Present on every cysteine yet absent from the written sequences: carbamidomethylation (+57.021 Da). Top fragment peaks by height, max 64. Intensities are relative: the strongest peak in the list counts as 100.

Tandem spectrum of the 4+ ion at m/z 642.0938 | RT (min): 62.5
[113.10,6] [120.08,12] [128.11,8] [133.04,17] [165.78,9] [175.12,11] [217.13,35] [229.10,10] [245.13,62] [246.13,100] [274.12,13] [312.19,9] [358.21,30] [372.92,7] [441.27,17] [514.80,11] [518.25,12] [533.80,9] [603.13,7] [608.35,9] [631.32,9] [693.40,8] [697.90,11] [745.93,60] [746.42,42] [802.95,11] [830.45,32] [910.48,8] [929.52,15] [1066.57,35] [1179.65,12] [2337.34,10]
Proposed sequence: CLPFIIGCNPTILHVHELYIR
Conf.: 99%
Modified residues: only the fixed ones; Theoretical neutral mass: 2564.3396 Da; Precursor mass error: +2.5 ppm; Share of listed intensity explained: 76%; Cleavages seen: 11 of 20; From protein: Branched-chain alpha-ketoacid dehydrogenase kinase (BCKDK, O14874); Protein positions: 111-131; Neutral mass: 2564.346 Da
Identified fragments: 175.12 [y1]; 693.40 [y5]; 830.45 [y6]; 929.52 [y7]; 1066.57 [y8]; 533.80 [y8++]; 1179.65 [y9]; 745.93 [y12++]; 802.95 [y13++]; 274.12 [b2]; 518.25 [b4]; 631.32 [b5]; 133.04 [a1]; 246.13 [a2]; 217.13 [internal PF-CO]; 245.13 [internal PF]; 312.19 [internal PTI]; 358.21 [internal LPF]; 120.08 [imm F]

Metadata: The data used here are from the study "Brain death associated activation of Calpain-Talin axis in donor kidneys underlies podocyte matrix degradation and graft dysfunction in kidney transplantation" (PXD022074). In terms of species, the sample is from Homo sapiens. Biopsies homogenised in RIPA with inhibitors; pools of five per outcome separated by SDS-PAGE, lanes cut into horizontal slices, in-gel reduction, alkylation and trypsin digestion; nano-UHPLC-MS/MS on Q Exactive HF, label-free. Experimental condition: run type: fraction series; material: kidney cortex biopsy, pooled; fraction: gel slice 15. Peptides were generated by digestion with trypsin. The measurements were made on Q Exactive HF.